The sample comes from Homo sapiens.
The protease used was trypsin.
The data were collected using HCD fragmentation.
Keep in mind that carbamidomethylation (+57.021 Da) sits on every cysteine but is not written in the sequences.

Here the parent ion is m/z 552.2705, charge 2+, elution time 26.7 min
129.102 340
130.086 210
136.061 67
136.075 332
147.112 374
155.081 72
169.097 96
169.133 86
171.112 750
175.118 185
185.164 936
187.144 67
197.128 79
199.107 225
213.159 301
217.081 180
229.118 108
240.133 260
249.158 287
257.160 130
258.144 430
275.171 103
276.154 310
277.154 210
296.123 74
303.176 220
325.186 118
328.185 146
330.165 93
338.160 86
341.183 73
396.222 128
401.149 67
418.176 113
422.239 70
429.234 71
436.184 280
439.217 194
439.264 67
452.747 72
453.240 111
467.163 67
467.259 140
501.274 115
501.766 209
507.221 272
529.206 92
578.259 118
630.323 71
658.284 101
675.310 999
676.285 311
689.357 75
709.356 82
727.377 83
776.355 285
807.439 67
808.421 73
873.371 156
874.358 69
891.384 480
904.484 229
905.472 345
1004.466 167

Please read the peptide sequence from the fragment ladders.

For the precursor at m/z 552.2705 in charge state 2+, the neutral mass is 1102.526 Da.

y series, read from the C-terminus, beginning at water plus a proton (19.018):
y1 147.112: +128.094 = K
y2 276.154: +129.042 = a mass that would fit E
y3 436.184: +160.030 = C(+57.02)
y4 507.221: +71.037 = A
y5 578.259: +71.038 = A
y6 675.310: +97.051 = P
y7 776.355: +101.045 = T
y8 891.384: +115.029 = D
y9 1004.466: +113.082 = L/I
From the last y ion to the intact peptide (MH+): 99.07 = V

Reading the b ions from the N-terminus, with a proton (1.007) as the start:
b2 213.159: +212.152 = possibly L/I + V (order not shown)
b3 328.185: +115.026 = D
b4 429.234: +101.049 = T

These steps get as far as VLDTPAAC[gap 129.042]K, leaving the gaps open. L is written for L/I.

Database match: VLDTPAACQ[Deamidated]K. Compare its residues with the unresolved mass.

Gap 129.042 -> Q[Deamidated] (129.043)
Peptide mass: 1102.533 Da (calculated).

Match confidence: highly likely, 90%
Fragment annotation: 129.102 is y1-H2O, 130.086 is y1-NH3, 147.112 is y1, 169.097 is int. PA, 171.112 is int. TP-CO, 185.164 is a2, 199.107 is int. TP, 213.159 is b2, 217.081 is int. DT, 229.118 is int. LD, 240.133 is int. PAA, 258.144 is y2-H2O, 276.154 is y2, 328.185 is b3, 330.165 is int. LDT, 338.160 is y6²⁺, 341.183 is int. TPAA, 418.176 is y3-H2O, 429.234 is b4, 436.184 is y3, 507.221 is y4, 529.206 is int. PAACQ[Deamidated], 578.259 is y5, 658.284 is y6-NH3, 675.310 is y6, 776.355 is y7, 873.371 is y8-H2O, 874.358 is y8-NH3, 891.384 is y8, 1004.466 is y9